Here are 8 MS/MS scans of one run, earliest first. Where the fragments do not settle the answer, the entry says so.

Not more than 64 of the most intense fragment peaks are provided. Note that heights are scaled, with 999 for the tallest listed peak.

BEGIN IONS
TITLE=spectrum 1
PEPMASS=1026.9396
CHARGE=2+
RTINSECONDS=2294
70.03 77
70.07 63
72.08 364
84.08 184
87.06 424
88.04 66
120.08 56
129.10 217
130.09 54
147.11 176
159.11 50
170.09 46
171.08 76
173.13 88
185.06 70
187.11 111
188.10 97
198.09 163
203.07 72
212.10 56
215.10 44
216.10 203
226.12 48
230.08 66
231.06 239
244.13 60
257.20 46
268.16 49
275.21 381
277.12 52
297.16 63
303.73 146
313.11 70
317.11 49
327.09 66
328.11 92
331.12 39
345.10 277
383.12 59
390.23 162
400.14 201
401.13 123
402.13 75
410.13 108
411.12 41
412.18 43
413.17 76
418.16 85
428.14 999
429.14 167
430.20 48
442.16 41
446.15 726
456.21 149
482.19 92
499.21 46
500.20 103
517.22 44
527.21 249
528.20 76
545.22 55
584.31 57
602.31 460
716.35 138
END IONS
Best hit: DDNTVDGDFEEVNPDDKK isolated at M+1 (99%)
Modifications: none; Calculated mass: 2050.8603 Da; Organism: Fructobacillus tropaeoli
Annotation: 70.07 P immonium, 72.08 V immonium, 84.08 K-NH3 immonium, 87.06 N immonium, 88.04 a1, 120.08 F immonium, 129.10 y1-H2O, 130.09 y1-NH3, 147.11 y1, 187.11 int. VD-CO, 188.10 int. NT-CO, 198.09 int. NT-H2O, 203.07 a2, 212.10 int. NP, 215.10 int. VD, 216.10 int. NT, 230.08 int. DN, 231.06 b2, 244.13 int. DK, 257.20 y2-H2O, 275.21 y2, 277.12 int. FE, 313.11 int. DNT-H2O, 317.11 a3, 327.09 b3-H2O, 328.11 int. PDD, 331.12 int. DNT, 345.10 b3, 390.23 y3, 418.16 a4, 428.14 b4-H2O, 430.20 int. DNTV, 442.16 int. NPDD, 446.15 b4, 527.21 b5-H2O, 545.22 b5, 584.31 y5-H2O, 602.31 y5, 716.35 y6

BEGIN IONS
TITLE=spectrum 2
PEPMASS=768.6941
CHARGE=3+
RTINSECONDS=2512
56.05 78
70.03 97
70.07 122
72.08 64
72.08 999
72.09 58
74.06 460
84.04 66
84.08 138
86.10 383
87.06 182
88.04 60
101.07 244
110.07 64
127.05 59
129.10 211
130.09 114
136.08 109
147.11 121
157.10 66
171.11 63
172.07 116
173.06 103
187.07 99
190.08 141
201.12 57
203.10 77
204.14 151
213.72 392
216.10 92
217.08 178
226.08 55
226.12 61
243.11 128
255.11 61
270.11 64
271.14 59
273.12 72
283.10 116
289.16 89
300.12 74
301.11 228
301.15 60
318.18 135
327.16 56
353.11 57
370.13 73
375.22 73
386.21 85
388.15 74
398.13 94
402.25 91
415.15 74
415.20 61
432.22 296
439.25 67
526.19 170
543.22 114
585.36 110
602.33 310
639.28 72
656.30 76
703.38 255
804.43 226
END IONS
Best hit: N[+0.9840]GQNQIDAATDTNGVTTGLNNGK (95%)
Modifications: deamidation on N1; Calculated mass: 2303.0626 Da; Precursor error: -0.9 ppm; Organism: Fructobacillus tropaeoli
Annotation: 72.08 V immonium, 74.06 y1++, 84.04 Q-NH3 immonium, 84.08 K-NH3 immonium, 86.10 L/I immonium, 87.06 N immonium, 88.04 a1, 101.07 Q immonium, 129.10 y1-H2O, 130.09 y1-NH3, 147.11 y1, 157.10 int. GV, 171.11 int. GL, 172.07 int. NG, 173.06 b2, 187.07 int. DA, 201.12 int. VT, 203.10 int. TT, 204.14 y2, 216.10 int. TN, 217.08 int. TD, 243.11 int. QN, 273.12 a3, 283.10 b3-H2O, 301.11 b3, 301.15 y3-NH3, 318.18 y3, 388.15 int. DTNG, 398.13 b4-NH3, 415.15 b4, 415.20 y4-NH3, 432.22 y4, 526.19 b5-NH3, 543.22 b5, 602.33 y6, 639.28 b6-NH3, 656.30 b6, 703.38 y7, 804.43 y8

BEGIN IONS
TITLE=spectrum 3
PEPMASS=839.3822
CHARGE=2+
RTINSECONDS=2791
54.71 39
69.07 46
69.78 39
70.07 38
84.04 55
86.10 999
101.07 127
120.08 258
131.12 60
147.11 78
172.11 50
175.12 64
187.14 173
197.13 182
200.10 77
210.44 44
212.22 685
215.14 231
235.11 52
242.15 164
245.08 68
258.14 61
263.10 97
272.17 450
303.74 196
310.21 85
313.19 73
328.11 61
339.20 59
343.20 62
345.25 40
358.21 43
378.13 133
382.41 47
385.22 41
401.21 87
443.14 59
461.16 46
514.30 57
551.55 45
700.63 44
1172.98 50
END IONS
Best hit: FDDETINEEALEPR (80%)
Annotation: 70.07 P immonium, 84.04 E-H2O immonium, 86.10 L/I immonium, 120.08 F immonium, 175.12 y1, 187.14 int. TI-CO, 197.13 int. TI-H2O, 215.14 int. TI, 235.11 a2, 245.08 int. DE, 263.10 b2, 272.17 y2, 378.13 b3, 401.21 y3, 514.30 y4

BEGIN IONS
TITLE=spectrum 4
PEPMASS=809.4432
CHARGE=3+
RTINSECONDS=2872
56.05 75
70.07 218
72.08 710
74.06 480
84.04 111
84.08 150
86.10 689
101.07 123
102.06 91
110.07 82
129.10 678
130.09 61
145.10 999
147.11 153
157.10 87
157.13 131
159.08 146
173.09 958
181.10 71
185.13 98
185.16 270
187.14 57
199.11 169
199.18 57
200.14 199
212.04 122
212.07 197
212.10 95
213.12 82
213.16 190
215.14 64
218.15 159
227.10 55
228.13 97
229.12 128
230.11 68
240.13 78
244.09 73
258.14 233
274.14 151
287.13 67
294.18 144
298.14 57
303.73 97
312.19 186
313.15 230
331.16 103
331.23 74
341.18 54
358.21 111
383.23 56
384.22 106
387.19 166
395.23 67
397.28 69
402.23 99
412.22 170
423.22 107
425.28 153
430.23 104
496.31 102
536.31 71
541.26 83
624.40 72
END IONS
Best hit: TATGVEPTIIAKPEAPIM[+15.9949]EGALAK isolated at M+2 (80%)
Annotation: 70.07 P immonium, 72.08 V immonium, 74.06 y1++, 84.04 E-H2O immonium, 84.08 K-NH3 immonium, 86.10 L/I immonium, 102.06 E immonium, 129.10 y1-H2O, 130.09 y1-NH3, 145.10 a2, 147.11 y1, 157.10 int. GV, 157.13 int. IA-CO, 159.08 int. TG, 173.09 b2, 181.10 int. PT-H2O, 185.13 int. IA, 187.14 int. TI-CO, 199.11 int. PT, 200.14 y2-H2O, 212.10 int. ATG-H2O, 215.14 int. TI, 218.15 y2, 227.10 int. EP, 229.12 int. VE, 230.11 int. ATG, 240.13 int. TGV-H2O, 258.14 int. TGV, 274.14 b3, 294.18 int. PTI-H2O, 298.14 int. PEA, 312.19 int. PTI, 313.15 b4-H2O, 331.16 b4, 331.23 y3, 387.19 int. TGVE, 412.22 b5-H2O, 425.28 int. PTII, 430.23 b5, 496.31 int. PTIIA, 541.26 b6-H2O, 624.40 int. PTIIAK

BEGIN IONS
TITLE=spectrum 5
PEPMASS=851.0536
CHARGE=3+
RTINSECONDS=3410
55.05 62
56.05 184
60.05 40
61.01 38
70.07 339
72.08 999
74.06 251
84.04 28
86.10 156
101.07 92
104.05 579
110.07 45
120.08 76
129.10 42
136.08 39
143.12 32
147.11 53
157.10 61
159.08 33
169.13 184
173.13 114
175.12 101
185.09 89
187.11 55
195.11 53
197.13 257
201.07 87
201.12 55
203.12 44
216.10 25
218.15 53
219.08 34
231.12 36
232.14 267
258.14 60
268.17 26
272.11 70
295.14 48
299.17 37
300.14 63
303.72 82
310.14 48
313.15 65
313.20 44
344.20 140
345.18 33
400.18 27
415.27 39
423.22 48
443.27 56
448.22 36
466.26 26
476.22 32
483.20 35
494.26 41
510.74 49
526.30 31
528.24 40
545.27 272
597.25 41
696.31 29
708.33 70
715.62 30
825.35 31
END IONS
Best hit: MDVHNVEMVMSAVSPSQYPTDGR isolated at M+1 (99%)
Modifications: none; Calculated mass: 2549.1349 Da; Organism: Fructobacillus tropaeoli
Annotation: 60.05 S immonium, 70.07 P immonium, 72.08 V immonium, 74.06 T immonium, 84.04 E-H2O immonium, 101.07 Q immonium, 104.05 M immonium, 110.07 H immonium, 136.08 Y immonium, 157.10 int. SP-CO, 159.08 int. SA, 175.12 y1, 185.09 int. SP, 187.11 int. VS, 203.12 int. MV-CO, 216.10 y4-NH3++, 219.08 a2, 231.12 int. MV, 232.14 y2, 258.14 int. SAV, 295.14 int. PSQ-H2O, 313.15 int. PSQ, 345.18 int. SAVS, 400.18 int. SPSQ, 448.22 y4, 476.22 int. PSQY, 483.20 b4, 510.74 y9++, 528.24 b9++, 545.27 y5, 597.25 b5, 696.31 b6, 708.33 y6, 825.35 b7

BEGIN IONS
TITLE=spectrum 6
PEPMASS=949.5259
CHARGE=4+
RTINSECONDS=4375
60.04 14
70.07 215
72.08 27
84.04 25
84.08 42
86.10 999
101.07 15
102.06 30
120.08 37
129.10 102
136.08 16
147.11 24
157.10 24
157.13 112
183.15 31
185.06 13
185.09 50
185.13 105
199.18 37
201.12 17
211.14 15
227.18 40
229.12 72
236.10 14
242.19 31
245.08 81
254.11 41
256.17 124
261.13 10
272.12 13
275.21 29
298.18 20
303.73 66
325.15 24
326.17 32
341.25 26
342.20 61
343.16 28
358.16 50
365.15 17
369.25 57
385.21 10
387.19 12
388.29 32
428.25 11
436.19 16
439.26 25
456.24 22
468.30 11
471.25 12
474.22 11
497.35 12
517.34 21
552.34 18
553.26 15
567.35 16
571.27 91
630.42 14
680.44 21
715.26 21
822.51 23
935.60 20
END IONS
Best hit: ALALKPDILLLDEPSSALDPISSAQFEDTLLELKK isolated at M+1 (90%)
Modifications: none; Calculated mass: 3793.0652 Da; Organism: Fructobacillus tropaeoli
Annotation: 60.04 S immonium, 70.07 P immonium, 84.04 E-H2O immonium, 84.08 K-NH3 immonium, 86.10 L/I immonium, 101.07 Q immonium, 102.06 E immonium, 120.08 F immonium, 129.10 y1-H2O, 147.11 y1, 157.10 int. PS-CO, 157.13 a2, 183.15 int. PI-CO, 185.09 int. PS, 185.13 b2, 199.18 int. IL-CO, 201.12 int. IS, 211.14 int. PI, 227.18 int. IL, 229.12 int. DI, 242.19 int. LK, 245.08 int. DE, 254.11 int. PSS-H2O, 256.17 b3, 272.12 int. PSS, 275.21 y2, 298.18 int. PIS, 326.17 int. PDI, 341.25 a4, 342.20 int. DIL, 343.16 int. PSSA, 358.16 int. LDE, 369.25 b4, 385.21 int. PISS, 387.19 int. SALD, 388.29 y3, 439.26 int. PDIL, 456.24 int. PSSAL, 468.30 b9++, 471.25 int. LLDE, 497.35 b5, 517.34 y4, 552.34 int. PDILL, 571.27 int. PSSALD, 630.42 y5, 822.51 b8, 935.60 b9

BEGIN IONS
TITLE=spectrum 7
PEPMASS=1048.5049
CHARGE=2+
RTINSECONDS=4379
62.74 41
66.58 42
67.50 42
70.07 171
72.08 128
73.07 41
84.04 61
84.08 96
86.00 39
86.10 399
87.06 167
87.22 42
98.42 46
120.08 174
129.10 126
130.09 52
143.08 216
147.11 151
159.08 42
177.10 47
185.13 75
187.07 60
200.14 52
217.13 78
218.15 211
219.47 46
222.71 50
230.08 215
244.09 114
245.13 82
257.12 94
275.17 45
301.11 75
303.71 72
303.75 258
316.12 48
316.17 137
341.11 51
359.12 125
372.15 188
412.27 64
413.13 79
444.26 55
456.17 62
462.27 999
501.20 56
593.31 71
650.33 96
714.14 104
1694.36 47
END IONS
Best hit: AANDEEGFELLSGLGMPFAK (90%)
Modifications: none; Calculated mass: 2094.9932 Da; Precursor error: +1.0 ppm; Organism: Fructobacillus tropaeoli
Annotation: 70.07 P immonium, 84.04 E-H2O immonium, 84.08 K-NH3 immonium, 86.10 L/I immonium, 87.06 N immonium, 120.08 F immonium, 129.10 y1-H2O, 130.09 y1-NH3, 143.08 b2, 147.11 y1, 159.08 int. EG-CO, 187.07 int. EG, 200.14 y2-H2O, 218.15 y2, 230.08 int. ND, 257.12 b3, 301.11 int. AND, 316.17 int. PFA, 341.11 int. NDE-H2O, 359.12 int. NDE, 372.15 b4, 444.26 y4-H2O, 462.27 y4, 501.20 b5, 593.31 y5, 650.33 y6

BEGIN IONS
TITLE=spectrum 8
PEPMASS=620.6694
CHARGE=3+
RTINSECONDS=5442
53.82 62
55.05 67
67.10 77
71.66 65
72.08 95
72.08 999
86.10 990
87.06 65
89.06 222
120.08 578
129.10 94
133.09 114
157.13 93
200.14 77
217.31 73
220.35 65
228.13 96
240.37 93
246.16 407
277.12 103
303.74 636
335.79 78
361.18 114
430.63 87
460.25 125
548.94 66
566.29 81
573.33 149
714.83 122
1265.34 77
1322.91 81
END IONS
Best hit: ENLNLVDIVFELVDAR isolated at M+1 (85%)
Modifications: none; Calculated mass: 1857.9836 Da
Annotation: 72.08 V immonium, 86.10 L/I immonium, 87.06 N immonium, 120.08 F immonium, 200.14 int. NL-CO, 228.13 int. NL, 246.16 y2, 277.12 int. FE, 361.18 y3, 460.25 y4, 566.29 b5-H2O, 573.33 y5

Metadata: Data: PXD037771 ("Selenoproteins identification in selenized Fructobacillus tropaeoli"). The specimen is from Fructobacillus tropaeoli. Recorded for this sample: strain: CRL 2034; material: cell-free extract; medium: MRSf; time: 24 h growth; extract: size-exclusion chromatography selenium peak fraction, trypsin digest. The proteins underwent trypsin digestion. Instrument: Q Exactive HF, HCD.